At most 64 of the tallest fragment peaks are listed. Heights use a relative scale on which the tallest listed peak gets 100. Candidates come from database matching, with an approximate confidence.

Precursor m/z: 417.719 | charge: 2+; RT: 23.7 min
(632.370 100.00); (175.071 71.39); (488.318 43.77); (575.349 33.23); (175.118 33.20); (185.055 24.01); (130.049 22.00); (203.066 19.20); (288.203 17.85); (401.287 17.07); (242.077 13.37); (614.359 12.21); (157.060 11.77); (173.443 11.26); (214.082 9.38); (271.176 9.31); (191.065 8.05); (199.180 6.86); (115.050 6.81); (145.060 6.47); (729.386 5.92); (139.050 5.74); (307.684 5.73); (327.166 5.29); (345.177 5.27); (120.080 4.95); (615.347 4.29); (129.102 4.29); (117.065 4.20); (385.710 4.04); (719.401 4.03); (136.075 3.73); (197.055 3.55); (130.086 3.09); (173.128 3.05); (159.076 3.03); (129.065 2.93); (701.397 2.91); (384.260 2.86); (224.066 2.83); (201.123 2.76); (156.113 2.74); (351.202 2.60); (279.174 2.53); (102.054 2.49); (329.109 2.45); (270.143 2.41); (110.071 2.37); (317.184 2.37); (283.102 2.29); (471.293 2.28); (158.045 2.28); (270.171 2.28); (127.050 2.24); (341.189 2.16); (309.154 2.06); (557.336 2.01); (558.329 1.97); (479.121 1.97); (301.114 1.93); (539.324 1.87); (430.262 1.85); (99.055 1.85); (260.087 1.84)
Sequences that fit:
* DSGSSLIR (prob. 99%)
Modifications: none
Chemical formula: C33H59N11O14
Monoisotopic mass: 833.4243 Da
Intensity explained: 74%
Observed mass: 833.423 Da
Order not shown by the fragments: none
Peak identities: [(117.065, "int(SG-CO)"), (127.050, "int(SG-H2O)"), (145.060, "int(SG)"), (173.128, "int(SL-CO)"), (175.071, "a2"), (175.118, "y1"), (185.055, "b2-H2O"), (201.123, "int(SL)"), (203.066, "b2"), (242.077, "b3-H2O"), (260.087, "b3"), (271.176, "y2-NH3"), (279.174, "y5-H2O 2+"), (288.203, "y2"), (307.684, "y6-H2O 2+"), (329.109, "b4-H2O"), (345.177, "int(GSSL)"), (351.202, "y7-H2O 2+"), (384.260, "y3-NH3"), (401.287, "y3"), (471.293, "y4-NH3"), (488.318, "y4"), (557.336, "y5-H2O"), (558.329, "y5-NH3"), (575.349, "y5"), (614.359, "y6-H2O"), (615.347, "y6-NH3"), (632.370, "y6"), (701.397, "y7-H2O"), (719.401, "y7")]

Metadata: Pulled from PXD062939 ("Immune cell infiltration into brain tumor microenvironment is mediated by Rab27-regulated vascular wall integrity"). Source organism: Mus musculus. Experimental condition: genotype: Rab27a/b double heterozygous; time: 3 months of age. Protein cleavage by trypsin. Measured on Orbitrap Fusion.